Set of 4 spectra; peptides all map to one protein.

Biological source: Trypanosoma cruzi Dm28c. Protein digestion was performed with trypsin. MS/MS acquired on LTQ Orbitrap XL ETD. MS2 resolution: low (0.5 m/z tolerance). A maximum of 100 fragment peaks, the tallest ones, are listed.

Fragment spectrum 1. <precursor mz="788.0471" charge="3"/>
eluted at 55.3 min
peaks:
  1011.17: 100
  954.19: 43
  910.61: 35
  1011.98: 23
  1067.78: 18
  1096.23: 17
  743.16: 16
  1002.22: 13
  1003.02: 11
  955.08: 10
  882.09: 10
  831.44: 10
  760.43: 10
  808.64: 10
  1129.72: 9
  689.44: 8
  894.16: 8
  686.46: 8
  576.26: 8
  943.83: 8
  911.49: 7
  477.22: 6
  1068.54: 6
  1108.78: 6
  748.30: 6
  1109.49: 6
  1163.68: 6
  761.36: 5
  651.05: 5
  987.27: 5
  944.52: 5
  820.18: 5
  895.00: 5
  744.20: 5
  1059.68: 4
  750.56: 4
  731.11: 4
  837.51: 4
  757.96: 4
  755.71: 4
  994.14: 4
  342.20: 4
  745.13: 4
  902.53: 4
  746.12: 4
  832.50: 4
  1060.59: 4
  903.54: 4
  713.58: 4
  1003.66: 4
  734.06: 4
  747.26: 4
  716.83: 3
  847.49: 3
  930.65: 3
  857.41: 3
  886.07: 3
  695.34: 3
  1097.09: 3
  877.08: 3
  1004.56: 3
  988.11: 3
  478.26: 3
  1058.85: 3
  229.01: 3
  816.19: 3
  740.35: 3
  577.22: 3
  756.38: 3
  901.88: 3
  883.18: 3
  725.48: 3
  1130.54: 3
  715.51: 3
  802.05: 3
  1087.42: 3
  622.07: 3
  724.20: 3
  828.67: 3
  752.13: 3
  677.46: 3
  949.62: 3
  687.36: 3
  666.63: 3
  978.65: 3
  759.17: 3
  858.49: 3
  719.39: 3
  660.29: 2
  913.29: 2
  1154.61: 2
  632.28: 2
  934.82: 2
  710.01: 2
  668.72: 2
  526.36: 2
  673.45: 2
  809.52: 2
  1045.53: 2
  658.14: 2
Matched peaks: 229.01 (b3) | 342.20 (b4) | 477.22 (y4) | 576.26 (y5) | 577.22 (y5 M+1) | 686.46 (y13++) | 689.44 (y6) | 743.16 (y14++) | 760.43 (y7) | 761.36 (y7 M+1) | 808.64 (y15++) | 831.44 (y8) | 832.50 (y8 M+1) | 882.09 (y16++) | 894.16 (b18++) | 902.53 (y9) | 910.61 (y17++) | 954.19 (y18++) | 1002.22 (y19-H2O++) | 1011.17 (y19++) | 1067.78 (y20++) | 1096.23 (y21++)
Ranking: {"NGGLNSGFMIAHC[+57.0215]TAAALVSENK": "secure"}

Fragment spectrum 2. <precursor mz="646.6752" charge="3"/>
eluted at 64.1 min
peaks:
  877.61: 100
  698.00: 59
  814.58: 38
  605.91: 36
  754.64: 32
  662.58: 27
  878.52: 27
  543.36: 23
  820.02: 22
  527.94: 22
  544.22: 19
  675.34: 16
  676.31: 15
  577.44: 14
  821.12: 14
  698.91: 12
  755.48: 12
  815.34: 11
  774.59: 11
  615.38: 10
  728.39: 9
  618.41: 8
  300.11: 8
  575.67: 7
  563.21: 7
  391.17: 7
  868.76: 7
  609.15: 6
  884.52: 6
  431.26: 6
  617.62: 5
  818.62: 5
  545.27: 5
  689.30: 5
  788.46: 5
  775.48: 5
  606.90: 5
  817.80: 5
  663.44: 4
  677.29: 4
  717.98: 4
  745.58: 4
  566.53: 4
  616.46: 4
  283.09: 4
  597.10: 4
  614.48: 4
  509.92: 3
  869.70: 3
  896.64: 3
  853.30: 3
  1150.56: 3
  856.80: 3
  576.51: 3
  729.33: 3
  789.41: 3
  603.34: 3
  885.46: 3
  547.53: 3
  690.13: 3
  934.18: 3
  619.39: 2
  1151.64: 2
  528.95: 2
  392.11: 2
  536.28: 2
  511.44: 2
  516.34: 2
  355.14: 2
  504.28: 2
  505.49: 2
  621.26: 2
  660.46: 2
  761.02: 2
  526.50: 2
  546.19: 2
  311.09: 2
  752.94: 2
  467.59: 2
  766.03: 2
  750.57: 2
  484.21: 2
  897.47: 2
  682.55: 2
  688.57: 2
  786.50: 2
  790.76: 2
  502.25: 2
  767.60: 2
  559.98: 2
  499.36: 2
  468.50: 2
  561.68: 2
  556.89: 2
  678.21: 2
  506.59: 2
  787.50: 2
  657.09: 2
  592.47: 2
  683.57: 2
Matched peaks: 300.11 (b3) | 391.17 (y3) | 392.11 (y3 M+1) | 431.26 (b4) | 504.28 (y4) | 527.94 (y9++) | 577.44 (y10++) | 605.91 (y11++) | 615.38 (b6) | 616.46 (b6 M+1) | 618.41 (y5) | 619.39 (y5 M+1) | 662.58 (y12++) | 675.34 (y6) | 698.00 (y13++) | 717.98 (b14++) | 728.39 (b7) | 729.33 (b7 M+1) | 754.64 (y14++) | 774.59 (b15++) | 788.46 (y7) | 789.41 (y7 M+1) | 820.02 (y15++) | 877.61 (y16++) | 884.52 (b9) | 885.46 (b9 M+1) | 934.18 (y17++) | 1150.56 (b11) | 1151.64 (b11 M+1)
Ranking: {"ALDMLAIGVHELGNISER": "secure"}

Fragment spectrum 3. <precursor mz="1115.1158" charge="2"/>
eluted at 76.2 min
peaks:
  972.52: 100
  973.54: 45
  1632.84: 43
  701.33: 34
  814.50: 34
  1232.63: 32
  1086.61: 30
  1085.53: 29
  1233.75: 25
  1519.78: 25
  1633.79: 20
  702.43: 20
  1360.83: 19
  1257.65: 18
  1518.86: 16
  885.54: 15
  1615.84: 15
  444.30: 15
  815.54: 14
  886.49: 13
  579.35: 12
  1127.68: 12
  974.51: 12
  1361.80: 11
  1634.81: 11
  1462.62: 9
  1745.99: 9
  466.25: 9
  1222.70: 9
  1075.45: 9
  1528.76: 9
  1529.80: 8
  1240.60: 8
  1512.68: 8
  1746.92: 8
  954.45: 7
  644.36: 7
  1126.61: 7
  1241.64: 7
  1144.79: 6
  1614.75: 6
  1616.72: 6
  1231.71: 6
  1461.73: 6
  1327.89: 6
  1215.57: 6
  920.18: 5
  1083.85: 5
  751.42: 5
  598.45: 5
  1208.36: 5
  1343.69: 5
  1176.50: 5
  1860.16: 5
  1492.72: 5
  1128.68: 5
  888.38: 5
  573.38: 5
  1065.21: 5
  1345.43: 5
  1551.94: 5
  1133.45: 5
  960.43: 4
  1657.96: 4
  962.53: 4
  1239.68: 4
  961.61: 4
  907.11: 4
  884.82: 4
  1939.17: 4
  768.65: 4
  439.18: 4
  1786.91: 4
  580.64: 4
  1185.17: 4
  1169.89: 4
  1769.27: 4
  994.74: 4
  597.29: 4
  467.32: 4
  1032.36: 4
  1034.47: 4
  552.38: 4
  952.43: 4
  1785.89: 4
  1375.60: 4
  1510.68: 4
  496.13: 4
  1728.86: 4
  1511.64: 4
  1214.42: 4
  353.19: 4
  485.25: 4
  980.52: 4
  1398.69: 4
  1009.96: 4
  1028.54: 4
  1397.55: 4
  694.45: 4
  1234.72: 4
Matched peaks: 353.19 (b4-H2O) | 444.30 (y4) | 466.25 (b5-H2O) | 467.32 (b5-H2O M+1) | 573.38 (y5) | 579.35 (b6-H2O) | 597.29 (b6) | 644.36 (y6) | 694.45 (b7-NH3) | 701.33 (y7) | 702.43 (y7 M+1) | 751.42 (b8-NH3) | 814.50 (y8) | 815.54 (y8 M+1) | 885.54 (y9) | 954.45 (y10-H2O) | 972.52 (y10) | 973.54 (y10 M+1) | 980.52 (b10-NH3) | 1085.53 (y11) | 1126.61 (b11-H2O) | 1127.68 (b11-NH3) | 1128.68 (b11-NH3 M+1) | 1215.57 (y12-NH3) | 1232.63 (y12) | 1233.75 (y12 M+1) | 1239.68 (b12-H2O) | 1240.60 (b12-NH3) | 1241.64 (b12-NH3 M+1) | 1257.65 (b12) | 1343.69 (y13-NH3) | 1360.83 (y13) | 1361.80 (y13 M+1) | 1398.69 (b14-NH3) | 1461.73 (y14) | 1518.86 (y15) | 1528.76 (b15) | 1529.80 (b15 M+1) | 1614.75 (y16-H2O) | 1615.84 (y16-NH3) | 1616.72 (y16-NH3 M+1) | 1632.84 (y16) | 1633.79 (y16 M+1) | 1728.86 (y17-NH3) | 1745.99 (y17) | 1746.92 (y17 M+1) | 1785.89 (b18) | 1786.91 (b18 M+1)
Ranking: {"EGLALINGTQFISALGAEAVVR": "secure"}

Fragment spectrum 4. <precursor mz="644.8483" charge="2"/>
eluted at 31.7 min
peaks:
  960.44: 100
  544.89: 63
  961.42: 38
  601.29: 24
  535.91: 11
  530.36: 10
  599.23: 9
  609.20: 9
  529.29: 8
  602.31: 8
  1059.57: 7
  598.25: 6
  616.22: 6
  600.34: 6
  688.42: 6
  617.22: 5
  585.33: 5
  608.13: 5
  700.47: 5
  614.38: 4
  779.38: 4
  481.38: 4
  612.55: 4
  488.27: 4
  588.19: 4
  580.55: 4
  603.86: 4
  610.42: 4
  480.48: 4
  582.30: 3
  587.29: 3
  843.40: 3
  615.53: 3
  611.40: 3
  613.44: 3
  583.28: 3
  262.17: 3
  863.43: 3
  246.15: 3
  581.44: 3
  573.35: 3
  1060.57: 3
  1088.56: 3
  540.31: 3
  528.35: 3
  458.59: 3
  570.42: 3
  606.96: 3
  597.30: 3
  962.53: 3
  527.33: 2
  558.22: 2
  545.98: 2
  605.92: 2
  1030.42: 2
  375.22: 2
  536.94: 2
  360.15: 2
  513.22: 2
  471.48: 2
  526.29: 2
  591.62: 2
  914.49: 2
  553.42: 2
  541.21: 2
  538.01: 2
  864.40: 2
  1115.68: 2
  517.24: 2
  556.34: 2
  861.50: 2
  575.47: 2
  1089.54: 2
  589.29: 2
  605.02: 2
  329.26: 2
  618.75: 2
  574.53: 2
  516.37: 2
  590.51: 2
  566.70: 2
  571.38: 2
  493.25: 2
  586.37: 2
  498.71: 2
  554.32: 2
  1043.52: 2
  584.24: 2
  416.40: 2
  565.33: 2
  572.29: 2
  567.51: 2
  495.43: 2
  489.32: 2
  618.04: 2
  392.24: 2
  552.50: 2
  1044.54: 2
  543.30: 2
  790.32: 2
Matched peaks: 246.15 (y2) | 375.22 (y3) | 535.91 (y9-H2O++) | 544.89 (y9++) | 601.29 (y5) | 602.31 (y5 M+1) | 688.42 (b6) | 700.47 (y6) | 863.43 (y7) | 864.40 (y7 M+1) | 914.49 (b8) | 960.44 (y8) | 961.42 (y8 M+1) | 1088.56 (y9) | 1089.54 (y9 M+1)
Ranking: {"TVKPYVPEEAR": "secure"}

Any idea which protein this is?
Histidine ammonia-lyase (TCDM_05967, V5BD20).

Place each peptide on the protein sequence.
EGLALINGTQFISALGAEAVVR (94-115), ALDMLAIGVHELGNISER (246-263), NGGLNSGFMIAHCTAAALVSENK (283-305), TVKPYVPEEAR (409-419).

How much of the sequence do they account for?
Coverage 17% (74/436 residues).